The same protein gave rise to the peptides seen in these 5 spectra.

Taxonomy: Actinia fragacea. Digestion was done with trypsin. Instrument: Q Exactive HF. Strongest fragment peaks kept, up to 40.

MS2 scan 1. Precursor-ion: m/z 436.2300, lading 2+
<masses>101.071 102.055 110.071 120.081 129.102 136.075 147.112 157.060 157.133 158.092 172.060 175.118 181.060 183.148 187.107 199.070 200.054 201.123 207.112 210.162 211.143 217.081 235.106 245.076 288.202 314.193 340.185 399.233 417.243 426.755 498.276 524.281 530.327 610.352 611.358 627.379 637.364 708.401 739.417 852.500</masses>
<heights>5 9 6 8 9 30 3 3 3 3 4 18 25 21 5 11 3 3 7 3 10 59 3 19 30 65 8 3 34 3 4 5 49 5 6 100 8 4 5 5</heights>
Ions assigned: 175.118 is y1 +R, 288.202 is y2 +L, 417.243 is y3 +E, 530.327 is y4 +L, 627.379 is y5 +P, 314.193 is y5²⁺, 245.076 is b2 +DE, 158.092 is y1-NH3, 399.233 is y3-H2O, 610.352 is y5-NH3, 217.081 is a2, 183.148 is internal PL-CO, 211.143 is internal PL, 340.185 is internal EPL, 102.055 is immonium E
Sequence: DEPLELR [confident, 99%]

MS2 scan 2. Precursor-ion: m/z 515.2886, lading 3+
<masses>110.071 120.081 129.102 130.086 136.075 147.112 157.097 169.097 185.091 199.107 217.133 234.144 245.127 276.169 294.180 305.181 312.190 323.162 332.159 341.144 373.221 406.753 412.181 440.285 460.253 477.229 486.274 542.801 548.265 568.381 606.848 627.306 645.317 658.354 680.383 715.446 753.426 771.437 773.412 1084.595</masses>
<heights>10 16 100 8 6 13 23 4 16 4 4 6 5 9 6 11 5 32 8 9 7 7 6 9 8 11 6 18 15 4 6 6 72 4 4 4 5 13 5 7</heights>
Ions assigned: 147.112 is y1 +K, 234.144 is y2 +S, 305.181 is y3 +A, 477.229 is y5 +GD, 548.265 is y6 +A, 645.317 is y7 +P, 323.162 is y7²⁺, 773.412 is y8 +K, 1084.595 is y11 +PTI, 542.801 is y11²⁺, 606.848 is y12²⁺ +K, 680.383 is y13²⁺ +F, 486.274 is y14³⁺ +P, 185.091 is b2 +SP, 332.159 is b3 +F, 460.253 is b4 +K, 658.354 is b6 +PT, 771.437 is b7 +I, 129.102 is y1-H2O, 130.086 is y1-NH3, 627.306 is y7-H2O, 753.426 is b7-H2O, 157.097 is a2, 169.097 is internal PA, 199.107 is internal PT, 217.133 is internal PF-CO, 245.127 is internal PF, 276.169 is internal FK, 294.180 is internal PTI-H2O, 312.190 is internal PTI, 341.144 is internal PAGD, 373.221 is internal PFK, 412.181 is internal PAGDA, 440.285 is internal KPTI, 120.081 is immonium F
Sequence: SPFKPTIKPAGDASK [confident, 99%]

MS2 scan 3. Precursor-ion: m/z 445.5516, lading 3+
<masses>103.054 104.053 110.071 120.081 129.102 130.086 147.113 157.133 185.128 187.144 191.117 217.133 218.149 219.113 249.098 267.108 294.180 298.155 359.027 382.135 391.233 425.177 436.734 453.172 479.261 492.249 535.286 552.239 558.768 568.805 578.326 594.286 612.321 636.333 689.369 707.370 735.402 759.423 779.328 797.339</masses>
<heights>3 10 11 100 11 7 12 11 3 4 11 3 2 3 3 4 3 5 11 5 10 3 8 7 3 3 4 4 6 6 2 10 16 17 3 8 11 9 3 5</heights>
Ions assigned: 147.113 is y1 +K, 294.180 is y2 +F, 391.233 is y3 +P, 535.286 is y5 +GS, 636.333 is y6 +T, 735.402 is y7 +V, 436.734 is y8²⁺ +H, 558.768 is y10²⁺ +DE, 594.286 is y11²⁺ +A, 219.113 is b2 +FA, 129.102 is y1-H2O, 130.086 is y1-NH3, 492.249 is y9-H2O²⁺, 191.117 is a2, 249.098 is internal EH-H2O, 267.108 is internal EH, 382.135 is internal DEH, 453.172 is internal ADEH, 110.071 is immonium H, 120.081 is immonium F
Sequence: FADEHVTGSPFK [confident, 99%]

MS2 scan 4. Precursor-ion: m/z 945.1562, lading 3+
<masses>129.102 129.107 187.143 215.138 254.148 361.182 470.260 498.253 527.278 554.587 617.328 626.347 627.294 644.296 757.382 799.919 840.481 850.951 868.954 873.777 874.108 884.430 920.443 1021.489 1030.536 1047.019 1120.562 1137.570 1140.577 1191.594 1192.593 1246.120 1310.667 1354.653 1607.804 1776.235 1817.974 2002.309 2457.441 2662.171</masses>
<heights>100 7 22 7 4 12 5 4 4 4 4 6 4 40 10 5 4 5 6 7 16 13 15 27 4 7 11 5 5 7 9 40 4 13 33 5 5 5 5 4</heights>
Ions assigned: 361.182 is y3 +EGR, 644.296 is y6 +PAD, 757.382 is y7 +L, 920.443 is y8 +Y, 1021.489 is y9 +T, 1120.562 is y10 +V, 1191.594 is y11 +A, 1354.653 is y12 +Y, 1607.804 is y15 +PGV, 1047.019 is y19²⁺, 1246.120 is y23²⁺, 873.777 is y24³⁺ +K, 215.138 is b2 +TI, 840.481 is b8, 1030.536 is b19-NH3²⁺, 187.143 is a2, 254.148 is internal PGV, 498.253 is internal PDSVV, 627.294 is internal PDSVVE, 874.108 is y24³⁺ 13C, 1192.593 is y11 13C
Sequence: TIKPDSVVEEKPGVYAVTYLPADEGR [confident, 99%]

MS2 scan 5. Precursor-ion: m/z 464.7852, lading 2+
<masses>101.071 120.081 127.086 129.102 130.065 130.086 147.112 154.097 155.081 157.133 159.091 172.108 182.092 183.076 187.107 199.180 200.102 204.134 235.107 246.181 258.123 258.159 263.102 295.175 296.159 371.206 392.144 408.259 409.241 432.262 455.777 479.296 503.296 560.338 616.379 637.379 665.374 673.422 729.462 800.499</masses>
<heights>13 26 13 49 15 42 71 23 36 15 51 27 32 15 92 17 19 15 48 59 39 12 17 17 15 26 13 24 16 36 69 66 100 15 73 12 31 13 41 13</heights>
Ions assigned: 147.112 is y1 +K, 246.181 is y2 +V, 432.262 is y3 +W, 503.296 is y4 +A, 616.379 is y5 +L, 729.462 is y6 +L, 800.499 is y7 +A, 200.102 is b2 +QA, 129.102 is y1-H2O, 130.086 is y1-NH3, 182.092 is b2-H2O, 183.076 is b2-NH3, 295.175 is b3-H2O, 296.159 is b3-NH3, 408.259 is b4-H2O, 409.241 is b4-NH3, 479.296 is b5-H2O, 665.374 is b6-H2O, 101.071 is a1, 172.108 is a2, 455.777 is prec-H2O²⁺, 258.123 is internal AW, 371.206 is internal LAW, 159.091 is immonium W
Sequence: QALLAWVK [confident, 99%]

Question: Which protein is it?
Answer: Filamin-A-like (LOC116305872, A0A6P8IWE9, Actinia tenebrosa).